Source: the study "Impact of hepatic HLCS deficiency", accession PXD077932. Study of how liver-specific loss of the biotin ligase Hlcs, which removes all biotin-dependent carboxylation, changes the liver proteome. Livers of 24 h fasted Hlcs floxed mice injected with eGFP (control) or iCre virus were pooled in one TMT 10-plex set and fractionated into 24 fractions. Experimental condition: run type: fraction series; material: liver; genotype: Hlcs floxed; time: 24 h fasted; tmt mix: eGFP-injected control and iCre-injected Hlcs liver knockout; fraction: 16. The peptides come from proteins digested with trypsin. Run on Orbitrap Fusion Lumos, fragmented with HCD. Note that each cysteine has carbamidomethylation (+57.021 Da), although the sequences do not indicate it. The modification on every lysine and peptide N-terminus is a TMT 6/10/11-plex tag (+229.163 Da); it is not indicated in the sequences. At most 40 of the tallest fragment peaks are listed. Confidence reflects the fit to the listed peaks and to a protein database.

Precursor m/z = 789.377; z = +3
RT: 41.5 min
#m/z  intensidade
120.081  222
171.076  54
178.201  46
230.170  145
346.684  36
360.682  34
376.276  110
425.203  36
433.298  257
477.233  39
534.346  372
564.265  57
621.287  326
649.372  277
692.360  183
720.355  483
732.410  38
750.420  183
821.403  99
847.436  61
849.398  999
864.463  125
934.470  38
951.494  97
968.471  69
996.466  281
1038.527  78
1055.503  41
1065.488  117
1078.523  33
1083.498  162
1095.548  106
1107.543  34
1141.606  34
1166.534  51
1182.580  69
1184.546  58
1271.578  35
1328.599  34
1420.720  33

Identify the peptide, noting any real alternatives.
SCSGVEFSTSGSSNTDTGK
Reliability: 99%

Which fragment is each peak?
376.276 = y1 | 433.298 = y2 | 534.346 = y3 | 649.372 = y4 | 750.420 = y5 | 864.463 = y6 | 951.494 = y7 | 1038.527 = y8 | 1095.548 = y9 | 1182.580 = y10 | 477.233 = b2 | 564.265 = b3 | 621.287 = b4 | 720.355 = b5 | 849.398 = b6 | 996.466 = b7 | 1083.498 = b8 | 1184.546 = b9 | 1271.578 = b10 | 1328.599 = b11 | 732.410 = y5-H2O | 847.436 = y6-NH3 | 934.470 = y7-NH3 | 1078.523 = y9-NH3 | 1065.488 = b8-H2O | 1166.534 = b9-H2O | 692.360 = a5 | 821.403 = a6 | 968.471 = a7 | 1055.503 = a8 | 120.081 = imm(F) | 230.170 = tag ion

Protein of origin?
Non-selective voltage-gated ion channel VDAC2 (Vdac2, Q60930), residues 47 to 65.

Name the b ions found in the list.
b2, b3, b4, b5, b6, b7, b8, b9, b10 and b11.